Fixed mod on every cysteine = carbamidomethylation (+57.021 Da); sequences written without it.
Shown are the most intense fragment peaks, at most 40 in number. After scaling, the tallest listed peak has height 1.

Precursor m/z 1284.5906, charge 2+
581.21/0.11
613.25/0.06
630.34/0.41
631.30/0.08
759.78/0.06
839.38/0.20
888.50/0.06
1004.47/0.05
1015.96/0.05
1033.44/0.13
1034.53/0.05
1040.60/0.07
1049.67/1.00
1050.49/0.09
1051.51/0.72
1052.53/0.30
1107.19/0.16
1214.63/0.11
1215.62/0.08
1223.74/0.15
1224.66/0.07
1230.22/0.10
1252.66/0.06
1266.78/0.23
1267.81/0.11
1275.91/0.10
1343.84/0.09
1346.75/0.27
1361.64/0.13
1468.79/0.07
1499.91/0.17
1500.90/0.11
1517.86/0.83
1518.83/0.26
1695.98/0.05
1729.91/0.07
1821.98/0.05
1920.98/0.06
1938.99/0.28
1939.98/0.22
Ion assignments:
- y4, 630.34
- y9, 1214.63
- y11, 1517.86
- y13, 1729.91
- y16^2, 1049.67
- y17^2, 1107.19
- b5, 631.30
- b7, 839.38
- b9, 1051.51
- b14, 1695.98
- b16, 1938.99
- y16-18^2, 1040.60
- b9-18, 1033.44
- precursor-18^2, 1275.91
- b9 M+1, 1052.53
- y9 M+1, 1215.62
- y11 M+1, 1518.83
- b16 M+1, 1939.98
Rank 1: IIEN[Deamidated]CAHPDFRPMLQDYYER 40%
Observed mass: 2567.167 Da

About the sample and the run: The sample under study is from Cutibacterium granulosum DSM 20700. Protease for the digest: trypsin. Peptides were fragmented with CID and the spectra were recorded on Orbitrap Fusion Lumos. Fragment tolerance: 0.5 m/z.